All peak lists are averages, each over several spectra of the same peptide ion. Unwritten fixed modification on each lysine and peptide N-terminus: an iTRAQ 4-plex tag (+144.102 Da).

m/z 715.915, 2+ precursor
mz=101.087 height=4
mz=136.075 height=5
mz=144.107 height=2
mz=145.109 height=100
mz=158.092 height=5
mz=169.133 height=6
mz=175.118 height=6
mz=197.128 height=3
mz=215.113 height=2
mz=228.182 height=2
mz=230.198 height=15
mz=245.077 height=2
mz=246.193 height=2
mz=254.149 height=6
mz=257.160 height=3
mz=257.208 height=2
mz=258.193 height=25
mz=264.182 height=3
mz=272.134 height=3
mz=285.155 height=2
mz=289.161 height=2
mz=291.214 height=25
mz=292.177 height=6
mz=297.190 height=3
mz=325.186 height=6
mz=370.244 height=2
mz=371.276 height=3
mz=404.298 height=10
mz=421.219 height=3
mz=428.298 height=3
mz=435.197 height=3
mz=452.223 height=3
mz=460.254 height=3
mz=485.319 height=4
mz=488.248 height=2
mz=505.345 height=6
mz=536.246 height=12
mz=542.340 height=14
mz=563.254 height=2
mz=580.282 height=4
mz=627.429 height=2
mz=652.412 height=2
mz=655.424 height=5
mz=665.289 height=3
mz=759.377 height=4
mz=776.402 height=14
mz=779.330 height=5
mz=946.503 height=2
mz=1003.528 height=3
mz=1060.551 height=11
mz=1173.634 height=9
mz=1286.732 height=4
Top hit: IIGGGLPVGAYGGR (confident, 99%)
Theoretical neutral mass: 1429.8163 Da
Residues the ladder does not order: P7-V8, G9-A10
Peaks accounted for: tag ion (145.109), b1 (258.193), a1 (230.198), y8 (776.402), b5 (542.340), y12 (1060.551), y13 (1173.634), y1 (175.118), int. PVG (254.149), int. GGLP (325.186), Imm-Y (136.075), y1-NH3 (158.092), b6 (655.424), b4 (485.319), y6 (580.282), y8-NH3 (759.377), y4-NH3 (435.197), y3-NH3 (272.134), y11 (1003.528), b2 (371.276), b3 (428.298), y4 (452.223), a6 (627.429), int. IGGG (285.155), y3 (289.161), y10 (946.503), y6-NH3 (563.254), int. PVGAY (488.248), y2-NH3 (215.113)

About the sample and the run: Species: Arabidopsis thaliana. MS/MS fragmentation: HCD.